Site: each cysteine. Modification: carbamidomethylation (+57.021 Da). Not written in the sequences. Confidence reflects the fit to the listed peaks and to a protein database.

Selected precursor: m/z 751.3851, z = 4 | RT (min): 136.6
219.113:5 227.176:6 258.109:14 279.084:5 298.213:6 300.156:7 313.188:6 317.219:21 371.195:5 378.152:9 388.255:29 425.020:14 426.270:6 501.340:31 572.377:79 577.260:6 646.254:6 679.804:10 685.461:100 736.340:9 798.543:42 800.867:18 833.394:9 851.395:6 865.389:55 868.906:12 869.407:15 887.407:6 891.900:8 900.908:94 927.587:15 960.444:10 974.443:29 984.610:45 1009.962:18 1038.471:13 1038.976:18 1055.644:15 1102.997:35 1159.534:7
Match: M(ox)MVMHAINREEIEEAFAGEIIALAGLK 50% or MM(ox)VMHAINREEIEEAFAGEIIALAGLK 50%
Protein match: Elongation factor G (fusA, A1B023)
Protein positions: 371-397
Measured neutral mass: 3001.511 Da
What each peak is (first sequence): 685.461 = y7, 900.908 = b15^2, 572.377 = y6, 865.389 = b14^2, 984.610 = y10, 798.543 = y8, 1102.997 = b19^2, 501.340 = y5, 974.443 = b16^2, 388.255 = y4, 317.219 = y3, 1009.962 = b17^2, 1038.976 = b18^2 isotope, 800.867 = b13^2, 927.587 = y9, 1055.644 = y11, 258.109 = int AGE, 1038.471 = b18^2, 679.804 = b11^2, 378.152 = b3, 736.340 = b12^2, 891.900 = b15-H2O^2, 300.156 = int GEI, 1159.534 = b20^2, 646.254 = b5, 313.188 = int ALAG, 577.260 = b14^3, 227.176 = int II, 298.213 = int IIA, 279.084 = b2, 371.195 = int AGEI, 219.113 = int AF

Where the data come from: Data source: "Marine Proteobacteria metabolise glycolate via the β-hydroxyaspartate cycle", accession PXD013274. The sample was sourced from Paracoccus denitrificans PD1222. The sample: strain: PD1222; material: cells; time: mid-exponential phase; extract: SDS lysate, tryptic peptides (SP3). Digest: trypsin. Measurements were performed with Q Exactive as the instrument.